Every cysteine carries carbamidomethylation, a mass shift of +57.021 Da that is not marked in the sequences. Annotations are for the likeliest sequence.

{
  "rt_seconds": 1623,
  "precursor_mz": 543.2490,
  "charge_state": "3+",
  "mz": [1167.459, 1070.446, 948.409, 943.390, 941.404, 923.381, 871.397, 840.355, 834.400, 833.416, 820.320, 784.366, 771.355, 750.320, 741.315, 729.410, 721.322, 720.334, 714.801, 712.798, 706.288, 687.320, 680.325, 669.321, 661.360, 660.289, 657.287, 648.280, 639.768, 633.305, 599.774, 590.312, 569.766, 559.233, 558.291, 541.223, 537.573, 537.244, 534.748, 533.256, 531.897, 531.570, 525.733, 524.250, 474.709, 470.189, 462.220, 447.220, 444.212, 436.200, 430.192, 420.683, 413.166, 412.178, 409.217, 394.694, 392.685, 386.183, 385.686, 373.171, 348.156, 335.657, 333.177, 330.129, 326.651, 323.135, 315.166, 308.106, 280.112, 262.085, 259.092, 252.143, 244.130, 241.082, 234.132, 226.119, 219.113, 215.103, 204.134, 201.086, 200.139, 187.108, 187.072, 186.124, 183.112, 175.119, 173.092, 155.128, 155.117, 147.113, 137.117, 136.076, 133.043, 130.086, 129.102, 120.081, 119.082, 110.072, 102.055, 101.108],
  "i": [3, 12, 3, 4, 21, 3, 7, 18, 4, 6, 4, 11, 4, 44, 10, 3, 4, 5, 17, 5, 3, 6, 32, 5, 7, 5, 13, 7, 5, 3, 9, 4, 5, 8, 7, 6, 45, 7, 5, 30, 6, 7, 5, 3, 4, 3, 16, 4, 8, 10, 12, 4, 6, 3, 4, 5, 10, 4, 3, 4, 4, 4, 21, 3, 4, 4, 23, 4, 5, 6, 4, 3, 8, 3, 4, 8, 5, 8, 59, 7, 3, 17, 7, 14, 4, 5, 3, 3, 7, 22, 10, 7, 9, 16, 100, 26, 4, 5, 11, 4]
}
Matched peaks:
m/z 129.102: y1-H2O
m/z 204.134: y2
m/z 537.573: p-NH3^3
m/z 750.320: y13^2
m/z 680.325: y6
m/z 533.256: y5
m/z 120.081: immonium F
m/z 315.166: b3
m/z 147.113: y1
m/z 941.404: y8
m/z 333.177: y3
m/z 840.355: y7
m/z 714.801: y12^2
m/z 187.108: y2-NH3
m/z 462.220: y4
m/z 130.086: y1-NH3
m/z 186.124: y2-H2O
m/z 657.287: y11^2
m/z 430.192: b4
m/z 1070.446: y9
m/z 102.055: immonium E
m/z 741.315: b13^2
m/z 133.043: immonium C(cam)
m/z 599.774: y10^2
m/z 444.212: y4-H2O
m/z 244.130: int(DK)
m/z 201.086: int(AE)
m/z 648.280: b11^2
m/z 187.072: int(AD)
m/z 537.244: p-H2O^3
m/z 558.291: b5
m/z 262.085: int(TC)
m/z 413.166: b4-NH3
m/z 669.321: b6-H2O
m/z 280.112: int(CF-CO)
m/z 219.113: int(FA)
m/z 394.694: b7^2
m/z 639.768: b11-NH3^2
m/z 712.798: b12^2
m/z 259.092: int(EE)
m/z 420.683: y7^2
m/z 101.108: a1
m/z 335.657: b6-NH3^2
m/z 183.112: b2-NH3
m/z 474.709: b8^2
m/z 386.183: b7-NH3^2
m/z 771.355: b7-NH3
m/z 373.171: int(DKE)
m/z 348.156: int(FAE)
m/z 308.106: int(CF)
m/z 241.082: int(EE-H2O)
m/z 330.129: int(AEE)
m/z 200.139: b2
m/z 173.092: int(AE-CO)
m/z 412.178: b4-H2O
m/z 706.288: y12-NH3^2
m/z 385.686: b7-H2O^2
m/z 948.409: b8
Likeliest peptide: KADDKETCFAEEGK
Match confidence: near certain, 99%
PTMs: only the fixed ones
Theoretical neutral mass: 1626.7196 Da
Source protein: Albumin (ALB, P02768)
Position in protein: 584-597
Precursor neutral mass: 1626.725 Da
Residues the ladder does not order: none

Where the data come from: Organism(s): Homo sapiens. Experimental condition: material: formalin-fixed paraffin-embedded tumor tissue; clinical group: diffuse large B-cell lymphoma; mixed: patient tumor and super-SILAC cell line standard; extract: tryptic peptides, strong anion exchange fractionation. Tandem mass spectra were obtained by HCD.